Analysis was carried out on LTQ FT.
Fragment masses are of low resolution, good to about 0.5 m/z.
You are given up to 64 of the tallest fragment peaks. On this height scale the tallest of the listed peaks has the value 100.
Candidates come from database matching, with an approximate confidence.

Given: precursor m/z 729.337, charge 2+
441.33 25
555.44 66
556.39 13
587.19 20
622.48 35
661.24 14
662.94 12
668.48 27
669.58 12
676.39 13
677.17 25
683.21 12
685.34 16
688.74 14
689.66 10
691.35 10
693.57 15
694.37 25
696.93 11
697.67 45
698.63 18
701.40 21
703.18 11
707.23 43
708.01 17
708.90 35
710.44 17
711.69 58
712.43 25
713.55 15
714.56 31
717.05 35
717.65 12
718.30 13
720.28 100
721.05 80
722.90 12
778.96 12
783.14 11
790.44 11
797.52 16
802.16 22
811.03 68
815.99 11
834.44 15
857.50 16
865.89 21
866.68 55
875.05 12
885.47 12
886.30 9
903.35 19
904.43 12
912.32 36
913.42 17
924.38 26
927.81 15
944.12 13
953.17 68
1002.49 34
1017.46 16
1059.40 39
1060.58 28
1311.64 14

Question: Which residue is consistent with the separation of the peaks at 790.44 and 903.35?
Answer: Observed difference: 112.91. Matching residue: leucine or isoleucine (L/I). Residue mass: 113.08.

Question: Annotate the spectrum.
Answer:
ion	m/z
y3	441.33
y4	555.44
y4 M+1	556.39
y10^2	622.48
b6	661.24
y5	668.48
y5 M+1	669.58
precursor-18^2	720.28
b7	790.44
y6	797.52
b8-18	885.47
b8	903.35
b8 M+1	904.43
y7	912.32
y7 M+1	913.42
b9	1017.46
y8	1059.40
y8 M+1	1060.58

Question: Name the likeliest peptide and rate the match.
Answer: {"VDALM[Oxidation]DEINFMK[Oxidation]": 0.99}